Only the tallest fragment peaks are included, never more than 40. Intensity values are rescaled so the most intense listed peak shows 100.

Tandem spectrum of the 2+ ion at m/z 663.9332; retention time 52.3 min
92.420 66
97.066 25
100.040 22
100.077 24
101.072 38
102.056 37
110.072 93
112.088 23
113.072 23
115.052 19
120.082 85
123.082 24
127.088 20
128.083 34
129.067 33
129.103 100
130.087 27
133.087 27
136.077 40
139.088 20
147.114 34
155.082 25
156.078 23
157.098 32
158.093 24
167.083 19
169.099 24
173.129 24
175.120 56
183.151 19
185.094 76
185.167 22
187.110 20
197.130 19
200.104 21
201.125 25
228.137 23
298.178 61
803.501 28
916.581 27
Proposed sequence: SLPLLLITKNSK
Probability correct: 90%
Next best: none in contention
Modified residues: none
Molecular formula: C61H111N15O17
Monoisotopic mass: 1325.8282 Da
Error: +17.8 ppm
Matched intensity: 23%
Backbone bonds with an ion: 5 of 11
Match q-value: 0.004
From protein: Zinc finger, SWIM-type containing 2 (Zswim2, Q68FQ1)
Residues: 333-344
Species: Rattus norvegicus
Neutral mass: 1325.852 Da
Residues the ladder does not order: S1-L2, L6-S11
Annotation:
129.103	y(1)-H2O
130.087	y(1)-NH3
147.114	y(1)
173.129	a(2)
201.125	b(2)
298.178	b(3)
803.501	y(7)
916.581	y(8)

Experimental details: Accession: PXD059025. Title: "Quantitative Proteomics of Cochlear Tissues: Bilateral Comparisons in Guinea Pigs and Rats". Organisms in this study: Rattus norvegicus and Cavia porcellus. Proteolysis: trypsin. Which instrument and fragmentation? Q Exactive and HCD.